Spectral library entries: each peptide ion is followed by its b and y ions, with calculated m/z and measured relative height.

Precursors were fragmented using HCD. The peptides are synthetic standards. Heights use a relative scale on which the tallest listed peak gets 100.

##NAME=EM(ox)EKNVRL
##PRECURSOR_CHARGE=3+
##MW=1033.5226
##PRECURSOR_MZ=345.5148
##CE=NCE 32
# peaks
132.102: 11 (y1)
277.085: 3 (b2)
288.203: 70 (y2)
315.208: 9 (y5^2+)
387.271: 100 (y3)
452.221: 4 (b7^2+)
453.247: 5 (y7^2+)
501.314: 91 (y4)
629.409: 9 (y5)
758.452: 3 (y6)

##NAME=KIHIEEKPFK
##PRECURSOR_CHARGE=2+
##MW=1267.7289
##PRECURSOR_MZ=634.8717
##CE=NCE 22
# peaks
147.113: 8 (y1)
242.186: 7 (b2)
379.245: 19 (b3)
391.234: 20 (y3)
492.329: 13 (b4)
514.282: 100 (y8^2+)
519.329: 27 (y4)
561.819: 13 (b9^2+)
570.824: 84 (y9^2+)
621.372: 8 (b5)
648.372: 7 (y5)
750.414: 20 (b6)
777.414: 18 (y6)
878.509: 19 (b7)
890.498: 21 (y7)
1027.557: 24 (y8)
1122.631: 4 (b9)
1140.641: 10 (y9)

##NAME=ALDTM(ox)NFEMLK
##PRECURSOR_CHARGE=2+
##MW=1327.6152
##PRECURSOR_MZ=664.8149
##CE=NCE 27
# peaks
147.113: 29 (y1)
185.128: 56 (b2)
260.197: 18 (y2)
300.155: 24 (b3)
391.237: 21 (y3)
401.203: 10 (b4)
464.717: 8 (y7^2+)
515.241: 21 (y8^2+)
520.280: 15 (y4)
548.238: 4 (b5)
572.754: 20 (y9^2+)
629.296: 16 (y10^2+)
662.281: 2 (b6)
667.348: 12 (y5)
781.391: 35 (y6)
809.350: 2 (b7)
928.427: 29 (y7)
938.392: 3 (b8)
1029.474: 37 (y8)
1069.433: 4 (b9)
1144.501: 100 (y9)
1182.517: 3 (b10)
1257.585: 2 (y10)

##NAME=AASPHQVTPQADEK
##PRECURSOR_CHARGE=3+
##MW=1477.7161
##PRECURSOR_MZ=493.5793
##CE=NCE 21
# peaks
143.081: 31 (b2)
230.114: 8 (b3)
276.155: 9 (y2)
344.169: 40 (y6^2+)
346.180: 4 (b7^2+)
391.182: 1 (y3)
394.693: 5 (y7^2+)
396.704: 23 (b8^2+)
462.219: 6 (y4)
464.225: 2 (b5)
508.256: 2 (y9^2+)
509.259: 2 (b10^2+)
576.786: 44 (y10^2+)
590.278: 4 (y5)
602.291: 3 (b12^2+)
625.312: 30 (y11^2+)
666.813: 2 (b13^2+)
668.828: 100 (y12^2+)
687.331: 63 (y6)
691.352: 7 (b7)
704.347: 25 (y13^2+)
788.378: 5 (y7)
792.400: 11 (b8)
887.447: 2 (y8)
1015.505: 1 (y9)

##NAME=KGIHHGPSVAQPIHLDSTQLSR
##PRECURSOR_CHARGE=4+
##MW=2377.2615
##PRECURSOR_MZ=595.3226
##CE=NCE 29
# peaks
175.119: 27 (y1)
287.166: 9 (b5^2+)
315.677: 36 (b6^2+)
407.720: 9 (b8^2+)
436.267: 36 (b4)
457.254: 18 (b9^2+)
487.269: 45 (b14^3+)
492.772: 36 (b10^2+)
503.294: 9 (y4)
524.963: 9 (b15^3+)
528.775: 82 (y9^2+)
556.802: 100 (b11^2+)
563.306: 27 (b16^3+)
573.326: 36 (b5)
583.648: 45 (y16^3+)
605.328: 27 (b12^2+)
630.347: 18 (b6)
633.844: 73 (y11^2+)
648.341: 55 (y18^3+)
661.870: 36 (b13^2+)
691.373: 27 (y6)
694.028: 18 (y19^3+)
697.873: 18 (y12^2+)
730.399: 9 (b14^2+)
733.392: 64 (y13^2+)
750.729: 91 (y21^3+)
782.926: 27 (y14^2+)
806.400: 73 (y7)
826.442: 36 (y15^2+)
874.968: 36 (y16^2+)
903.479: 36 (y17^2+)
919.484: 64 (y8)
984.537: 9 (b10)
1056.543: 36 (y9)
1266.680: 18 (y11)

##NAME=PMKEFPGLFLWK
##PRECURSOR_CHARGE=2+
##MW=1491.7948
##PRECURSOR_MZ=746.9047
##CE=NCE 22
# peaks
147.113: 10 (y1)
229.101: 27 (b2)
333.192: 21 (y2)
357.195: 34 (b3)
446.276: 10 (y3)
486.238: 39 (b4)
524.270: 2 (b9^2+)
580.812: 5 (b10^2+)
593.345: 11 (y4)
632.858: 100 (y10^2+)
673.852: 15 (b11^2+)
698.378: 31 (y11^2+)
730.359: 3 (b6)
763.450: 4 (y6)
860.503: 76 (y7)
900.465: 8 (b8)
1007.571: 37 (y8)
1047.533: 7 (b9)
1136.614: 42 (y9)
1160.617: 17 (b10)
1264.709: 20 (y10)
1346.697: 8 (b11)

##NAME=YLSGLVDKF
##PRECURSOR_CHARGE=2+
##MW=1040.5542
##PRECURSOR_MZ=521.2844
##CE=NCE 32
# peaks
166.086: 25 (y1)
277.155: 32 (b2)
294.181: 28 (y2)
364.187: 4 (b3)
409.208: 29 (y3)
421.208: 2 (b4)
438.745: 2 (b8^2+)
508.277: 16 (y4)
534.292: 1 (b5)
621.361: 5 (y5)
678.382: 15 (y6)
765.414: 100 (y7)
878.498: 16 (y8)

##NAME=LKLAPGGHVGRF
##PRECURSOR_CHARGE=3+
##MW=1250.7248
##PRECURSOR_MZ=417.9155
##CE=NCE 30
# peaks
166.086: 15 (y1)
242.186: 6 (b2)
308.172: 4 (y5^2+)
336.682: 4 (y6^2+)
355.270: 2 (b3)
365.193: 7 (y7^2+)
379.209: 9 (y3)
413.720: 100 (y8^2+)
449.238: 21 (y9^2+)
478.277: 10 (y4)
505.780: 5 (y10^2+)
569.828: 6 (y11^2+)
615.336: 2 (y5)
672.358: 3 (y6)
729.379: 11 (y7)
826.432: 16 (y8)
897.469: 3 (y9)